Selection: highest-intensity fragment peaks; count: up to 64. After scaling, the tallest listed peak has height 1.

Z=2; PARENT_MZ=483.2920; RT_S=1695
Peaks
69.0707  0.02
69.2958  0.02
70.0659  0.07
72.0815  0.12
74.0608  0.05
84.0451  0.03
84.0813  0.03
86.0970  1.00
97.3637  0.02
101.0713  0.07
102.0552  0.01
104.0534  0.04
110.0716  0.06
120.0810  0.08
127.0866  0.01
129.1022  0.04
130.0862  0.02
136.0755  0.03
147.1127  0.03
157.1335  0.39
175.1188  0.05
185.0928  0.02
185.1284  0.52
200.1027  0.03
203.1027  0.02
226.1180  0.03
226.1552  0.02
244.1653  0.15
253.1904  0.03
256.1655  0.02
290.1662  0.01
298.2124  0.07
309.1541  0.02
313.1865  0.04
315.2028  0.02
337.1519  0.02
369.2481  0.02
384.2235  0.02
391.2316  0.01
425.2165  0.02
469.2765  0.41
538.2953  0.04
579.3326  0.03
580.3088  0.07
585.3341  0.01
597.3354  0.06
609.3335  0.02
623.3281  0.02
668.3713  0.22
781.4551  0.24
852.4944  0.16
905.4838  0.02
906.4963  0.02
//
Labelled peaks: 147.1127 [y1+] | 244.1653 [y2+] | 315.2028 [y3+] | 469.2765 [y5+] | 597.3354 [y6+] | 668.3713 [y7+] | 781.4551 [y8+] | 391.2316 [y8++] | 852.4944 [y9+] | 185.1284 [b2+] | 298.2124 [b3+] | 369.2481 [b4+] | 129.1022 [y1-H2O+] | 130.0862 [y1-NH3+] | 226.1552 [y2-H2O+] | 580.3088 [y6-NH3+] | 157.1335 [a2+] | 200.1027 [internal AQ] | 226.1180 [internal QP] | 256.1655 [internal ALA] | 313.1865 [internal LAQ] | 384.2235 [internal ALAQ] | 70.0659 [Imm-P] | 84.0451 [Imm-Q-NH3] | 84.0813 [Imm-K-NH3] | 86.0970 [Imm-L/I] | 101.0713 [Imm-Q]
Leading candidate: IALAQPGAPK 99%
Calculated mass: 964.5706 Da | Precursor mass error: -1.2 ppm | Intensity explained: 83% | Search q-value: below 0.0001 | Source protein: Transcriptional regulator, LysR family (Pden_0940, A1B0K7) | Residues: 205-214 | Taxon: Paracoccus denitrificans | Stretches of unproven order: P6-G7

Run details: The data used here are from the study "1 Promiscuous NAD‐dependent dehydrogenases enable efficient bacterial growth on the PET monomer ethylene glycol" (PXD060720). organism=Paracoccus denitrificans SD1. Digest: trypsin. These are HCD spectra acquired on Orbitrap Exploris 480.